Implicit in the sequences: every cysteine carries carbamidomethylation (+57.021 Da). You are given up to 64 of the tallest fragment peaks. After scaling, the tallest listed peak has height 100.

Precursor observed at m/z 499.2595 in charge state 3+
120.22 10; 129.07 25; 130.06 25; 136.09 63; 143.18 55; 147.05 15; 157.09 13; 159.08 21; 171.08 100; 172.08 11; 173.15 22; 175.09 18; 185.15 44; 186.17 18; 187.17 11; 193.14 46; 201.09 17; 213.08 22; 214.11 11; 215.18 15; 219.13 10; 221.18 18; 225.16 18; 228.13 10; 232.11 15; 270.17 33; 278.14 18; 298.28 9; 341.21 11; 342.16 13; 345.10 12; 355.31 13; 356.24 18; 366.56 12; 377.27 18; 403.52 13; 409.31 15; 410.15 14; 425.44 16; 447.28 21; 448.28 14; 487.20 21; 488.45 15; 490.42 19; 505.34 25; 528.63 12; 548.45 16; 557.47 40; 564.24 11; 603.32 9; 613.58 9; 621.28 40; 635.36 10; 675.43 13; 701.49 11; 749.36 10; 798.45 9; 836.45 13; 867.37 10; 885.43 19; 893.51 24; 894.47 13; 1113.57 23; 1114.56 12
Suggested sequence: VAVIGYGSQGHAHSL [high]
Error: -0.8 ppm
Bond coverage: 10 of 14
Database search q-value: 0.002
Protein match: Ketol-acid reductoisomerase (NADP(+)) (ilvC, A0QUX8)
Position in protein: 21-35
Protein's organism: Mycolicibacterium smegmatis
Measured neutral mass: 1494.757 Da
Termini: one end was not made by the enzyme
Order not fixed by the main ion series: V1-A2, G5-Y6, H11-A12, S14-L15
What each peak is:
120.22 10 (?); 129.07 25 (?); 130.06 25 (?); 136.09 63 (immonium Y); 143.18 55 (a2+); 147.05 15 (?); 157.09 13 (?); 159.08 21 (?); 171.08 100 (b2+); 172.08 11 (?); 173.15 22 (?); 175.09 18 (?); 185.15 44 (?); 186.17 18 (?); 187.17 11 (?); 193.14 46 (?); 201.09 17 (?); 213.08 22 (?); 214.11 11 (?); 215.18 15 (?); 219.13 10 (y2+); 221.18 18 (?); 225.16 18 (?); 228.13 10 (?); 232.11 15 (?); 270.17 33 (b3+); 278.14 18 (?); 298.28 9 (?); 341.21 11 (?); 342.16 13 (?); 345.10 12 (?); 355.31 13 (a4+); 356.24 18 (y3+); 366.56 12 (?); 377.27 18 (?); 403.52 13 (?); 409.31 15 (?); 410.15 14 (?); 425.44 16 (?); 447.28 21 (y9++); 448.28 14 (?); 487.20 21 (?); 488.45 15 (?); 490.42 19 (?); 505.34 25 (?); 528.63 12 (?); 548.45 16 (?); 557.47 40 (y11++); 564.24 11 (y5+); 603.32 9 (b6+); 613.58 9 (?); 621.28 40 (y6+); 635.36 10 (?); 675.43 13 (?); 701.49 11 (?); 749.36 10 (y7+); 798.45 9 (?); 836.45 13 (y8+); 867.37 10 (?); 885.43 19 (?); 893.51 24 (y9+); 894.47 13 (y9+ isotope); 1113.57 23 (y11+); 1114.56 12 (y11+ isotope)

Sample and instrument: The sample was obtained from Mycolicibacterium smegmatis. Proteins were subjected to digestion with trypsin. Instrument = Orbitrap Fusion. Fragment masses are of low resolution, good to about 0.5 m/z.